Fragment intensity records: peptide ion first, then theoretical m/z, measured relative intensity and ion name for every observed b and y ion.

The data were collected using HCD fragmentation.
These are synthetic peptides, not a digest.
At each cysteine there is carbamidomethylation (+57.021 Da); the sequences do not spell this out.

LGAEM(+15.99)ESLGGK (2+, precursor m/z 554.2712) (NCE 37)
147.113 14 y1
171.113 100 b2
204.134 23 y2
242.150 23 b3
261.156 84 y3
369.179 8 y7(2+)
371.193 5 b4
374.240 39 y4
433.700 4 y8(2+)
461.272 59 y5
469.218 4 y9(2+)
497.729 1 y10(2+)
518.228 2 b5
590.314 50 y6
734.303 3 b7
737.350 41 y7
866.392 20 y8
937.430 11 y9
994.451 36 y10

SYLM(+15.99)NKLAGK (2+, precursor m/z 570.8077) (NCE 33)
147.113 56 y1
204.134 63 y2
251.103 100 b2
275.171 43 y3
364.187 30 b3
388.255 30 y4
389.218 16 y7(2+)
445.760 79 y8(2+)
511.222 12 b4
516.350 17 y5
527.292 19 y9(2+)
625.265 10 b5
630.393 56 y6
753.360 23 b6
777.429 72 y7
866.444 25 b7
890.513 59 y8
937.481 12 b8

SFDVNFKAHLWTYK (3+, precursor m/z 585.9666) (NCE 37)
147.113 96 y1
235.108 82 b2
310.176 100 y2
350.135 76 b3
411.224 59 y3
424.227 9 y6(2+)
523.793 23 y8(2+)
597.303 82 y4
654.348 38 y10(2+)
703.883 18 y11(2+)
710.387 37 y5
761.396 33 y12(2+)
847.446 51 y6
918.483 78 y7
1046.578 54 y8
1193.647 11 y9

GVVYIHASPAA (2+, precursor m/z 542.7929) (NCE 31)
157.097 73 b2
161.092 8 y2
256.166 58 b3
258.145 100 y3
345.177 9 y4
370.708 11 b7(2+)
415.214 5 y8(2+)
416.214 2 y5
419.229 13 b4
462.751 8 b9(2+)
464.748 6 y9(2+)
498.269 6 b10(2+)
532.313 4 b5
553.273 35 y6
666.357 30 y7
827.441 70 b8
829.420 69 y8
924.494 2 b9
928.489 62 y9
995.531 14 b10